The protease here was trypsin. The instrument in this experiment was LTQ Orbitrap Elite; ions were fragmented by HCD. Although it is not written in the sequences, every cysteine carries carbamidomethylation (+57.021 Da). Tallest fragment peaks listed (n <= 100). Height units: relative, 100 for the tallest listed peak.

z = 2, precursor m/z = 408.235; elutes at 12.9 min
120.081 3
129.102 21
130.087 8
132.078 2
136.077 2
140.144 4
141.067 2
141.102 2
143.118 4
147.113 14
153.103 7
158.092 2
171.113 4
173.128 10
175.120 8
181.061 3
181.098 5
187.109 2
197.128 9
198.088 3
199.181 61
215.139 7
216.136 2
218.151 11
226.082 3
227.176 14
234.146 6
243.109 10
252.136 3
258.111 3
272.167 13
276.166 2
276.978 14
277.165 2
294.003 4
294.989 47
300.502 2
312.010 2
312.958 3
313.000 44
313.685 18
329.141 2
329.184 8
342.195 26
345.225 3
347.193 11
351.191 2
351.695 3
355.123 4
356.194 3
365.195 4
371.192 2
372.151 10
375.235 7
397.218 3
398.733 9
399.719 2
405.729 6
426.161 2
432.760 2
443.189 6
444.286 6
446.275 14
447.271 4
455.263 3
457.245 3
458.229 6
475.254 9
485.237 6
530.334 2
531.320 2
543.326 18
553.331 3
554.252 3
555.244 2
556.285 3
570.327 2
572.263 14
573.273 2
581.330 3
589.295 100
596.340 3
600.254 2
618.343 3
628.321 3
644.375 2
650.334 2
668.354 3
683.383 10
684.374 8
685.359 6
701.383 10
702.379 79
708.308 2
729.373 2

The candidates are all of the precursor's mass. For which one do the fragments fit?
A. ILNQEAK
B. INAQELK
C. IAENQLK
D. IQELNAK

Option A. Matching b and y ions: 8 for A, 3 for B, 3 for C and 5 for D.

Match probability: 99%
Fragment matches: 129.10 -> y(1)-H2O+ | 130.09 -> y(1)-NH3+ | 147.11 -> y(1)+ | 199.18 -> a(2)+ | 218.15 -> y(2)+ | 227.18 -> b(2)+ | 243.11 -> internal-NQ | 258.11 -> internal-QE | 329.18 -> y(3)-H2O+ | 347.19 -> y(3)+ | 351.70 -> y(6)++ | 356.19 -> internal-LNQ | 372.15 -> internal-NQE | 399.72 -> parent-NH3++ | 443.19 -> internal-NQEA | 457.25 -> y(4)-H2O+ | 458.23 -> y(4)-NH3+ | 475.25 -> y(4)+ | 485.24 -> internal-LNQE | 572.26 -> y(5)-NH3+ | 589.30 -> y(5)+ | 684.37 -> y(6)-H2O+ | 685.36 -> y(6)-NH3+ | 702.38 -> y(6)+